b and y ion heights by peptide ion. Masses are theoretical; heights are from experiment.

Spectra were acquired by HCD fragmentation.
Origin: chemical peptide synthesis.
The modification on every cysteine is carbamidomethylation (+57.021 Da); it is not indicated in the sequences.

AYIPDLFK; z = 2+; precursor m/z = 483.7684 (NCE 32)
147.113, 110 "y1"
235.108, 520 "b2"
294.181, 150 "y2"
310.176, 70 "y5²⁺"
407.265, 180 "y3"
445.245, 140 "b4"
522.292, 60 "y4"
619.345, 1000 "y5"
732.429, 330 "y6"
895.492, 20 "y7"

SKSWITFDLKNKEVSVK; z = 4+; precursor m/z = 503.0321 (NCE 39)
147.113, 1000 "y1"
216.134, 540 "b2"
245.126, 80 "b4²⁺"
246.181, 290 "y2"
303.166, 190 "b3"
333.213, 470 "y3"
348.885, 40 "y9³⁺"
352.192, 80 "b6²⁺"
432.282, 330 "y4"
436.250, 20 "y11³⁺"
466.282, 320 "y8²⁺"
489.246, 540 "b4"
522.824, 460 "y9²⁺"
561.324, 200 "y5"
580.338, 430 "y10²⁺"
602.330, 160 "b5"
653.872, 380 "y11²⁺"
689.419, 150 "y6"
703.377, 50 "b6"
704.396, 360 "y12²⁺"
760.938, 70 "y13²⁺"
803.462, 430 "y7"
897.493, 30 "y15²⁺"
931.557, 170 "y8"
1044.641, 50 "y9"
1159.668, 60 "y10"

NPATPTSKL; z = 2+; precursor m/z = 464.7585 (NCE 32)
132.102, 250 "y1"
212.103, 360 "b2"
260.197, 150 "y2"
273.168, 50 "y5²⁺"
283.140, 150 "b3"
347.229, 240 "y3"
384.188, 120 "b4"
407.737, 380 "y8²⁺"
448.277, 120 "y4"
545.329, 1000 "y5"
646.377, 350 "y6"
717.414, 220 "y7"
814.467, 50 "y8"

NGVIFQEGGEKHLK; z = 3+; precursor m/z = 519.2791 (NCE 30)
147.113, 130 "y1"
172.072, 400 "b2"
260.197, 100 "y2"
271.140, 460 "b3"
384.722, 40 "y7²⁺"
397.256, 80 "y3"
449.243, 30 "y8²⁺"
513.272, 320 "y9²⁺"
525.351, 40 "y4"
586.807, 940 "y10²⁺"
643.349, 1000 "y11²⁺"
692.883, 120 "y12²⁺"
711.415, 40 "y6"
721.394, 170 "y13²⁺"
768.436, 210 "y7"
897.479, 270 "y8"
1025.537, 100 "y9"
1172.606, 50 "y10"

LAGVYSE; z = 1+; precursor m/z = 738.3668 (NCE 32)
148.060, 90 "y1"
185.128, 290 "b2"
235.092, 340 "y2"
242.150, 1000 "b3"
341.218, 340 "b4"
398.156, 290 "y3"
497.224, 10 "y4"
504.282, 50 "b5"
591.314, 10 "b6"
625.283, 20 "y6"

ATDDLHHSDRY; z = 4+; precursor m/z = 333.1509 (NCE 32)
173.092, 40 "b2"
182.081, 30 "y1"
338.182, 310 "y2"
339.154, 230 "y5²⁺"
348.162, 80 "y8³⁺"
407.683, 360 "y6²⁺"
453.209, 160 "y3"
464.225, 40 "y7²⁺"
521.739, 90 "y8²⁺"
540.241, 680 "y4"
579.252, 80 "y9²⁺"
677.300, 1000 "y5"
814.359, 140 "y6"

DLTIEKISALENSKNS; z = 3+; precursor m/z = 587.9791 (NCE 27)
106.050, 170 "y1"
220.093, 60 "y2"
229.118, 560 "b2"
275.135, 10 "y5²⁺"
330.166, 260 "b3"
339.656, 20 "y6²⁺"
348.188, 70 "y3"
396.198, 80 "y7²⁺"
407.239, 20 "b7²⁺"
431.717, 20 "y8²⁺"
435.220, 130 "y4"
486.274, 20 "b9²⁺"
542.816, 10 "b10²⁺"
549.263, 340 "y5"
572.293, 50 "b5"
595.822, 80 "y11²⁺"
660.344, 290 "y12²⁺"
664.359, 30 "b12²⁺"
678.305, 300 "y6"
700.388, 20 "b6"
707.875, 40 "b13²⁺"
716.886, 380 "y13²⁺"
767.410, 1000 "y14²⁺"
791.389, 100 "y7"
813.472, 50 "b7"
828.944, 60 "b15²⁺"
862.427, 50 "y8"
900.504, 40 "b8"
949.458, 80 "y9"
971.541, 120 "b9"
1062.543, 40 "y10"
1084.625, 30 "b10"
1213.667, 20 "b11"